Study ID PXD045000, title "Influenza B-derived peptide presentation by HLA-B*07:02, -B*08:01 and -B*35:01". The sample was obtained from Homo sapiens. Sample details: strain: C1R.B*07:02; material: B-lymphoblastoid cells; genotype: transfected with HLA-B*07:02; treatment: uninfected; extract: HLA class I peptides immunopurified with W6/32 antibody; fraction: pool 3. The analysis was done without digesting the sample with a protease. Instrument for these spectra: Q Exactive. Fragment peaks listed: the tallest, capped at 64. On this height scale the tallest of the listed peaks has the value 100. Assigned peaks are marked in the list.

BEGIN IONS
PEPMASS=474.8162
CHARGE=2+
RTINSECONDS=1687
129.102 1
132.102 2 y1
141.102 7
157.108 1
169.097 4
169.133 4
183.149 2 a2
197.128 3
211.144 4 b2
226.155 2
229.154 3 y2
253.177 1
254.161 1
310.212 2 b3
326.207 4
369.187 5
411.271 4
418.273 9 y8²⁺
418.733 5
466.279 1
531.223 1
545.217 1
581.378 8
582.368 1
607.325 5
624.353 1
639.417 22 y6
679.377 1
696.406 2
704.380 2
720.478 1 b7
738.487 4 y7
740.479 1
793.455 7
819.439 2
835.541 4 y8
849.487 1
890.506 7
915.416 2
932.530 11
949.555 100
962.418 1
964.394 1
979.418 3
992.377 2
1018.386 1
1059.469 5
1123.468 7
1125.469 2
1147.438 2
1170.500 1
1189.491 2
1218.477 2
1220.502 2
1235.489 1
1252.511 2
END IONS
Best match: IPVPKGKPL - 99%
PTMs: none; Formula: C46H81N11O10; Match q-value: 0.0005; From protein: Cancer-related nucleoside-triphosphatase (NTPCR, Q9BSD7); Protein positions: 144-152; Protein's organism: Homo sapiens; Precursor neutral mass: 947.618 Da; Residues whose order the peaks leave open: P4-K7
Looks chimeric with: RPDVRPPL (2+), giving 254.161 (b2) | 326.207 (y3) | 369.187 (b3) | 581.378 (y5) | 624.353 (b5) | 696.406 (y6) | 793.455 (y7)